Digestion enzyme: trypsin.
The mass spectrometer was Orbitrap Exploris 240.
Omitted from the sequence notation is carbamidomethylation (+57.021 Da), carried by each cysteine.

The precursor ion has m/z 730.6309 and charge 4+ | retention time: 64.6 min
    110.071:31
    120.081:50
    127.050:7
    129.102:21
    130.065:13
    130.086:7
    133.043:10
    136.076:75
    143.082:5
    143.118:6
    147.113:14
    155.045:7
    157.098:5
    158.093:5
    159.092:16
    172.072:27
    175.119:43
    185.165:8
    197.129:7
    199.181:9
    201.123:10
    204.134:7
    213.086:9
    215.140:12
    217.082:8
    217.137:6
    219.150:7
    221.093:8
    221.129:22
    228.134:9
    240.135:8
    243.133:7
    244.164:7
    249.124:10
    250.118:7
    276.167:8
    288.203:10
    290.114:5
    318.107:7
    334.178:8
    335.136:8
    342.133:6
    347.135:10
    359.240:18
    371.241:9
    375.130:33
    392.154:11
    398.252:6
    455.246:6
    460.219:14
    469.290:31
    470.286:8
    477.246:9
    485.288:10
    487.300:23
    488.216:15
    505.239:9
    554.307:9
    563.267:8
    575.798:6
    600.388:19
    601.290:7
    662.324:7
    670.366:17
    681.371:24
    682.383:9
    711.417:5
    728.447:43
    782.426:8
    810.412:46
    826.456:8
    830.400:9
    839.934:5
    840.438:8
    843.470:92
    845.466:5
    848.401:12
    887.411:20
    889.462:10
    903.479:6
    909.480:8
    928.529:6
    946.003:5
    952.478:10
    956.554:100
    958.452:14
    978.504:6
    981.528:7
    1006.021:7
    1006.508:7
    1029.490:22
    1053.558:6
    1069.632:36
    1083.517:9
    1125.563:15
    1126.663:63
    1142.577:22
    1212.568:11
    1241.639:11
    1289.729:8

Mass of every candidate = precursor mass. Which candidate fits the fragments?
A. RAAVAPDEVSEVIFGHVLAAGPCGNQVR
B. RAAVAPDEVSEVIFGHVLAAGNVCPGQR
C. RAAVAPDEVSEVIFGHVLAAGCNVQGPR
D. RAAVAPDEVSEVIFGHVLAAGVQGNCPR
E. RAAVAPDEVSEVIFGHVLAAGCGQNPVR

E

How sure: 0.99
Labelled peaks: {"imm(H)": 110.071, "imm(F)": 120.081, "imm(C(cam))": 133.043, "y1-NH3": 158.093, "y1": 175.119, "PDE internal": 342.133, "y3": 371.241, "b4": 398.252, "b9 2+": 455.246, "b5": 469.290, "y4": 485.288, "y6": 670.366, "b7": 681.371, "b8": 810.412, "y7": 830.400, "b16 2+": 839.934, "b16 2+ M+1": 840.438, "y8": 887.411, "b17 2+": 889.462, "b9": 909.480, "b18 2+": 946.003, "y9": 958.452, "b10-H2O": 978.504, "b19 2+": 981.528, "y19 2+": 1006.021, "y10": 1029.490, "b11": 1125.563, "y11": 1142.577, "y12": 1241.639}
Probable second peptide in the scan: GNYGLLDQIQALR/2 at m/z 730.90, with b2 172.072, y2 288.203, b3 335.136, y3 359.240, b4 392.154, y4 487.300, b5 505.239, y5 600.388, y6 728.447, y7 843.470, y8 956.554, y9 1069.632, y10 1126.663, y11 1289.729